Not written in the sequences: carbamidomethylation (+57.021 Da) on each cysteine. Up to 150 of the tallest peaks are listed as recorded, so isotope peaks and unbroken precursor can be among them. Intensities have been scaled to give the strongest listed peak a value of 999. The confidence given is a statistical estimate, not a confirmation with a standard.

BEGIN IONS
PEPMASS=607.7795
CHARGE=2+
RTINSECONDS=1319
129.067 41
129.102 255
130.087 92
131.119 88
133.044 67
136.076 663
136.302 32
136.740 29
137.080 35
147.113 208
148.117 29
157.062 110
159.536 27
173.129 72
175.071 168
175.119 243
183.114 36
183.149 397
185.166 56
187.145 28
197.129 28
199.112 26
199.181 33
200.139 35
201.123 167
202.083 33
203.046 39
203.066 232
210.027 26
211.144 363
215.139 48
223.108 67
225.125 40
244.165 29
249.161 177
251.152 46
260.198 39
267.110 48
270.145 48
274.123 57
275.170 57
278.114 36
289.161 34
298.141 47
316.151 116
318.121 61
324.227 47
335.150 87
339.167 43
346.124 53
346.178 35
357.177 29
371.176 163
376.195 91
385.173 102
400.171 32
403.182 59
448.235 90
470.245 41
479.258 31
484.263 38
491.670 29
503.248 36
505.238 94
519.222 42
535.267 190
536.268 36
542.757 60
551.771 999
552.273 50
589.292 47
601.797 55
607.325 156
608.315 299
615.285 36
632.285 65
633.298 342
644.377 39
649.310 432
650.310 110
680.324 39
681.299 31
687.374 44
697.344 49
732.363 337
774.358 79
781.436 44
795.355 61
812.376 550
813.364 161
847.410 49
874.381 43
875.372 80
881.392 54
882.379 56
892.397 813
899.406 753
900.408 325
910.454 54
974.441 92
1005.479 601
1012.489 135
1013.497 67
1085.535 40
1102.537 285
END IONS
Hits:
- SDLSYNSLCR (very strong)
Chemical formula: C49H79N15O19S
Precursor mass error: +3.9 ppm
Explained intensity: 36%
Order not shown by the fragments: S1-D2
Explained peaks: 133.044 is immonium C(cam), 136.076 is immonium Y, 137.080 is immonium Y 13C, 175.071 is a2, 175.119 is y1, 203.066 is b2, 298.141 is b3-H2O, 316.151 is b3, 318.121 is y2-NH3, 335.150 is y2, 385.173 is b4-H2O, 403.182 is b4, 448.235 is y3, 535.267 is y4, 536.268 is y4 13C, 632.285 is y5-NH3, 649.310 is y5, 650.310 is y5 13C, 795.355 is y6-NH3, 812.376 is y6, 881.392 is y7-H2O, 882.379 is y7-NH3, 899.406 is y7, 900.408 is y7 13C, 1012.489 is y8, 1013.497 is y8 13C

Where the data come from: Recorded for this sample: organism: Plasmodium falciparum; strain: NF54; extract: streptavidin pull-down of biotinylated proteins; method: nanoLC-MS/MS Orbitrap Exploris 480 DDA positive mode. Proteolysis: trypsin. Fragmentation mode: HCD.